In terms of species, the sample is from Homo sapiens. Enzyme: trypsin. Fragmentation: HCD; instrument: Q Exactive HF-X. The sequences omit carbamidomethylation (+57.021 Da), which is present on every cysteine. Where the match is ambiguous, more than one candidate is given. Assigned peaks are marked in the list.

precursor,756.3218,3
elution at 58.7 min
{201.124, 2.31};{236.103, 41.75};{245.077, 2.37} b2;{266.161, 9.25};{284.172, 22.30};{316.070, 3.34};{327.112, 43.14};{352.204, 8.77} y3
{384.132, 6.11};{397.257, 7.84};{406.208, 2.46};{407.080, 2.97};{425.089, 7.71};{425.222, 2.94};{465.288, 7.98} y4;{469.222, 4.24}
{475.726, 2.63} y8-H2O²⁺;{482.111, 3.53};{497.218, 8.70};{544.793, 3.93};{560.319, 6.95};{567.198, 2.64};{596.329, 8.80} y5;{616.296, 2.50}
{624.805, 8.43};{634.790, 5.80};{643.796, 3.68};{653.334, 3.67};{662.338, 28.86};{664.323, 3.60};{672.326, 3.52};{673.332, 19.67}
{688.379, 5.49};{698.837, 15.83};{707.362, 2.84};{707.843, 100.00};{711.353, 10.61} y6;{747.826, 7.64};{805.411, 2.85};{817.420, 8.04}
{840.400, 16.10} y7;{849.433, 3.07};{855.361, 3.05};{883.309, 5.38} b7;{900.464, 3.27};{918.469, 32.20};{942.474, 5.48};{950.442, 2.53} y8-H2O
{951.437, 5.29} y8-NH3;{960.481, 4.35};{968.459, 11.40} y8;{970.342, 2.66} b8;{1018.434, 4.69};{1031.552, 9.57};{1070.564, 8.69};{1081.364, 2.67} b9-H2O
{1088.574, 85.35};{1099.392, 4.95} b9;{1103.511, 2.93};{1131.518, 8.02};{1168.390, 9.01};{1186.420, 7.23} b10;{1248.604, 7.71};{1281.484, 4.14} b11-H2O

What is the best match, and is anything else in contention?
- DEENHEESESLQEDMLGNR[Label:13C(6)], probability 0.99

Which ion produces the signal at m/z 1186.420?
That peak, m/z 1186.420, is b10: the first 10 residues (DEENHEESES), charge 1+.